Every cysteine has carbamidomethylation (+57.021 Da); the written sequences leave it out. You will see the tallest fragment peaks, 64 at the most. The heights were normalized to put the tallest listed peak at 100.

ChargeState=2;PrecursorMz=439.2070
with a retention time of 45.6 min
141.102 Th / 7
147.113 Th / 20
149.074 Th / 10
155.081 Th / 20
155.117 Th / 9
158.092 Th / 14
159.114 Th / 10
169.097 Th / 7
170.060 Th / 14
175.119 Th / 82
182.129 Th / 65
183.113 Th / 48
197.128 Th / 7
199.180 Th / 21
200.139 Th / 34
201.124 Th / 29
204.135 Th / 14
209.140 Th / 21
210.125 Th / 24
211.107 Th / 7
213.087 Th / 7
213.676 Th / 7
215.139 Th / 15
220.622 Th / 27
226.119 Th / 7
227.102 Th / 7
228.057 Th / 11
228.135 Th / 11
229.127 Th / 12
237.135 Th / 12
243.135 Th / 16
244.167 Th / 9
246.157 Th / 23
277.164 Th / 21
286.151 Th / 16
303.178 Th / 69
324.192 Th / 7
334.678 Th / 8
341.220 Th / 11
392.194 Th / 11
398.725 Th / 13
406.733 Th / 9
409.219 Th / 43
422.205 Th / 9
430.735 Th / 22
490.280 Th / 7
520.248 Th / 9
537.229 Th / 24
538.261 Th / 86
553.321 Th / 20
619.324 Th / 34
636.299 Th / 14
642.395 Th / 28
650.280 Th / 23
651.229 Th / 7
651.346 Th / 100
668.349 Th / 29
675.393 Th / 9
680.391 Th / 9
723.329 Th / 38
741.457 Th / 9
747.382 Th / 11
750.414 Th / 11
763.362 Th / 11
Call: GPSVDW[Dioxidation]GK - tentative
Fragment annotation:
m/z 723.329: y_6
m/z 537.229: y_4
m/z 155.081: b_2
m/z 147.113: y_1
m/z 204.135: y_2
m/z 636.299: y_5
m/z 422.205: y_3

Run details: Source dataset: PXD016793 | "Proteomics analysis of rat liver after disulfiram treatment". The sample was sourced from Rattus norvegicus. Sample conditions: strain: Sprague-Dawley; material: liver; treatment: disulfiram; dose: 100 mg/kg body weight; medium: standard diet; time: 12 weeks. Protease for the digest: trypsin. Fragmentation: HCD; instrument: Q Exactive.